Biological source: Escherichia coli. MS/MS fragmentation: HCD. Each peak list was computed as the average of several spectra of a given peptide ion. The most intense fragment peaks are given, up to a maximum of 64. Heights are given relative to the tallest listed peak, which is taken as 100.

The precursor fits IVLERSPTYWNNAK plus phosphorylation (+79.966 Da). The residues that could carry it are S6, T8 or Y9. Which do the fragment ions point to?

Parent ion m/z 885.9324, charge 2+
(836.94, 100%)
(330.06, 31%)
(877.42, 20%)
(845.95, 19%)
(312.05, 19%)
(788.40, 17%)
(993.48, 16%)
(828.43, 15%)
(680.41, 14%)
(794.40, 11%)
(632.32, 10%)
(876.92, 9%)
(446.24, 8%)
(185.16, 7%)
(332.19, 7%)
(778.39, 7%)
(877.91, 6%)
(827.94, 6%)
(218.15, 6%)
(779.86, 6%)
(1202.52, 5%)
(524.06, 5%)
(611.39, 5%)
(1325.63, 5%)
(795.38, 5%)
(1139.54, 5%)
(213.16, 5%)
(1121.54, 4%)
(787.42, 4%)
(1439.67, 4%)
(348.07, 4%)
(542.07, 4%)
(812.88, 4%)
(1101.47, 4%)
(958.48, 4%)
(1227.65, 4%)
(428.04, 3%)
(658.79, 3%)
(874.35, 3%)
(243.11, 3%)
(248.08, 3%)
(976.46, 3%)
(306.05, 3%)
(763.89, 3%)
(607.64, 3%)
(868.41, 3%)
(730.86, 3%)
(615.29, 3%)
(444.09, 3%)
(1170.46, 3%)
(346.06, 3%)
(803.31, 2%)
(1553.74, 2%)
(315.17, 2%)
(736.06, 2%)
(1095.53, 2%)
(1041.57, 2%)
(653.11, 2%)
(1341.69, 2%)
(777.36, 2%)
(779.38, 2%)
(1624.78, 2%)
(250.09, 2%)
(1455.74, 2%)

The modified residue is S6: IVLERS(ph)PTYWNNAK. ion(s): b6 at 778.39 and y8 at 993.48 | fits: S6 | does not fit: T8. Compatible with b6 at 778.39, y6 at 795.38 and y8 at 993.48: S6. Not compatible: Y9.

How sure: confident
Matched peaks: y2 218.15, y3 332.19, y4 446.24, y5 632.32, y6 795.38, y8 993.48, y10^2 658.79, y12^2 779.86, b2 213.16, b5 611.39, b6 778.39, b9 1139.54, b10 1325.63, b11 1439.67, b12^2 777.36, b13^2 812.88, y3-NH3 315.17, y5-NH3 615.29, y12-H3PO4^2 730.86, b6-H3PO4 680.41, b8-H2O 958.48, b9-H3PO4 1041.57, b9-H2O 1121.54, b10-H3PO4 1227.65, b11-H3PO4 1341.69, b12-H3PO4 1455.74, b13-H3PO4^2 763.89, a2 185.16, parent-H3PO4^2 836.94, parent-H2O^2 876.92, parent-NH3^2 877.42, b6 13C 779.38, parent-NH3^2 13C 877.91